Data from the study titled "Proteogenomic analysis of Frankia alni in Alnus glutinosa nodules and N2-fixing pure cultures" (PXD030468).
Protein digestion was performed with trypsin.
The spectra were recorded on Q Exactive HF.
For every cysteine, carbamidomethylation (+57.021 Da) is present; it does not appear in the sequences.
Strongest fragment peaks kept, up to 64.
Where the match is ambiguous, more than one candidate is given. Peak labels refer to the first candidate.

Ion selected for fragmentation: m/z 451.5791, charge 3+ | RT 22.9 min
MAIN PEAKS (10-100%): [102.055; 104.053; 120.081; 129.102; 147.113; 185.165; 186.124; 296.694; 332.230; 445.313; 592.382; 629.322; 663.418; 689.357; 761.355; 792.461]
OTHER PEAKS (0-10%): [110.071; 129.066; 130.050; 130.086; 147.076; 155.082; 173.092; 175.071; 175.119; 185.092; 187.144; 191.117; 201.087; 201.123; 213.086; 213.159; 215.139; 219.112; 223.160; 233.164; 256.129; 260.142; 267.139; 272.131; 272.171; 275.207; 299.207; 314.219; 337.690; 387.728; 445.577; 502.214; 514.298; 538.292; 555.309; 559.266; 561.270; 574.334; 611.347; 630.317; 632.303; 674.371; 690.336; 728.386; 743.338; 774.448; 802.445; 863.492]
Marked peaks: [(102.055, "imm. E"), (104.053, "imm. M"), (120.081, "imm. F"), (129.102, "y1-H2O"), (130.086, "y1-NH3"), (147.113, "y1"), (155.082, "internal TA-H2O"), (173.092, "internal TA"), (186.124, "internal GK"), (191.117, "internal AF-CO"), (201.087, "internal AE"), (219.112, "internal AF"), (223.160, "y4++"), (260.142, "b2"), (272.131, "b5-H2O++"), (275.207, "y2"), (296.694, "y5++"), (299.207, "internal LGK"), (314.219, "y3-H2O"), (332.230, "y3"), (387.728, "y7-H2O++"), (445.313, "y4"), (445.577, "parent-H2O+++"), (538.292, "y10-H2O++"), (561.270, "b5"), (592.382, "y5"), (611.347, "y11++"), (663.418, "y6"), (743.338, "b7-H2O"), (761.355, "b7"), (774.448, "y7-H2O"), (792.461, "y7"), (863.492, "y8")]
Proposed peptide: MKETAEAFLGKK - high
Calculated monoisotopic mass: 1351.7170 Da; Error: -1.1 ppm; Intensity explained: 75%; Precursor neutral mass: 1351.715 Da; Residues the ladder does not order: E3-T4